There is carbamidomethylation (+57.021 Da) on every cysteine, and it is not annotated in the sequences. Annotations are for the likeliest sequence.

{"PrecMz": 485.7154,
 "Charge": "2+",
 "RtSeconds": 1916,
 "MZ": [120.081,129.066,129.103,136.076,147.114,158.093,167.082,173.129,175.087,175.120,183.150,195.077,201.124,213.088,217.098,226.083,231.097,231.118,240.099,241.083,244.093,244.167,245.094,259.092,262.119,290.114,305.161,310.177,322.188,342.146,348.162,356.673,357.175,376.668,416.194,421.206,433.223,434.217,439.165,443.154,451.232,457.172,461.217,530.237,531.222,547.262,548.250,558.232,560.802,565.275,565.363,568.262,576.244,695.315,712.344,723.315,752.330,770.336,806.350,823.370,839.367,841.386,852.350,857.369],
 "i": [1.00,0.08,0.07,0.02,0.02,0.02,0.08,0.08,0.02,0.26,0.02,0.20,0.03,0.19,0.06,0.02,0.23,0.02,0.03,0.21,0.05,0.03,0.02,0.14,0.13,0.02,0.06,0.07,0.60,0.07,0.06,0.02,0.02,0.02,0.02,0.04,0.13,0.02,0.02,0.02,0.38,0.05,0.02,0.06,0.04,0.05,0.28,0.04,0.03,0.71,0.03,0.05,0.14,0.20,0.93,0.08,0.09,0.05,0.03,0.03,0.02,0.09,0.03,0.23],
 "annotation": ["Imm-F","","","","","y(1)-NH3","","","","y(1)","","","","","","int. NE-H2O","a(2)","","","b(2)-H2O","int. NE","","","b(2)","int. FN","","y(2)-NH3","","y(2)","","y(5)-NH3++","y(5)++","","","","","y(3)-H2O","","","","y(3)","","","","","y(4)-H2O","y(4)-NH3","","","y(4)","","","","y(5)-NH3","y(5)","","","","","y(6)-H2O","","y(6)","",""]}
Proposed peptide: EQ[Deamidated]FNEFR, probability 99%
Modified residues: deamidation on Q2; Monoisotopic mass: 969.4192 Da; Explained intensity: 71%; From protein: Reticulocalbin-1 (RCN1, Q15293); Residues: 250-256; Protein's organism: Homo sapiens; Observed mass: 969.416 Da; Stretches of unproven order: none

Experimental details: Organism of origin: Homo sapiens. Peptides were generated by digestion with trypsin. For these spectra the fragmentation method was HCD.